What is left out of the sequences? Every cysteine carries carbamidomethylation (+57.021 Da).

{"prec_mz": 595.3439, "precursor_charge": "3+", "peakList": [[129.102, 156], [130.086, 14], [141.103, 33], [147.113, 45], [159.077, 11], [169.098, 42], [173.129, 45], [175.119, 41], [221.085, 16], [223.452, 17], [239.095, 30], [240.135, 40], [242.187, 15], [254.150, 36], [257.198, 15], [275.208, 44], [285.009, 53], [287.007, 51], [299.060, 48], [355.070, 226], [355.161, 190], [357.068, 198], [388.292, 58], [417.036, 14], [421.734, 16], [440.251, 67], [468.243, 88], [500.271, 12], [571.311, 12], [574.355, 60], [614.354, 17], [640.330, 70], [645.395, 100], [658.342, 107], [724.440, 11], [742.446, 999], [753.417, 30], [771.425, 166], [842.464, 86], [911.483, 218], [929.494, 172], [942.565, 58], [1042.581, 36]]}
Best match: KELEASLASLPAADIKK 0.99
Modified residues: none
Precursor mass error: +0.4 ppm
Matched intensity: 77%
Bond coverage: 12 of 16
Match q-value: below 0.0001
Protein match: Uncharacterized protein (NVIE_004270, A0A060HN22)
Residues: 225-241
Measured neutral mass: 1783.010 Da
Fragment assignments: [(147.113, "y1"), (275.208, "y2"), (388.292, "y3"), (574.355, "y5"), (645.395, "y6"), (742.446, "y7"), (942.565, "y9"), (500.271, "b4"), (571.311, "b5"), (658.342, "b6"), (771.425, "b7"), (842.464, "b8"), (421.734, "b8^2"), (929.494, "b9"), (1042.581, "b10"), (129.102, "y1-H2O"), (130.086, "y1-NH3"), (257.198, "y2-H2O"), (724.440, "y7-H2O"), (240.135, "b2-H2O"), (640.330, "b6-H2O"), (753.417, "b7-H2O"), (911.483, "b9-H2O"), (141.103, "internal-PA-CO"), (159.077, "internal-AS"), (169.098, "internal-PA"), (242.187, "internal-IK"), (355.161, "internal-PAAD"), (468.243, "internal-PAADI")]

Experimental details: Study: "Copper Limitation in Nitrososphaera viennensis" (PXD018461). The sample originates from Nitrososphaera viennensis EN76. The sample: strain: EN76; material: cells; treatment: copper limitation (TETA chelator); time: 13 days; extract: TRIzol protein extract. The digestion used trypsin. Mass spectrometer used: Q Exactive Plus. Peaks come from MaxQuant's processed lists, in which most multiply charged fragments are given as 1+.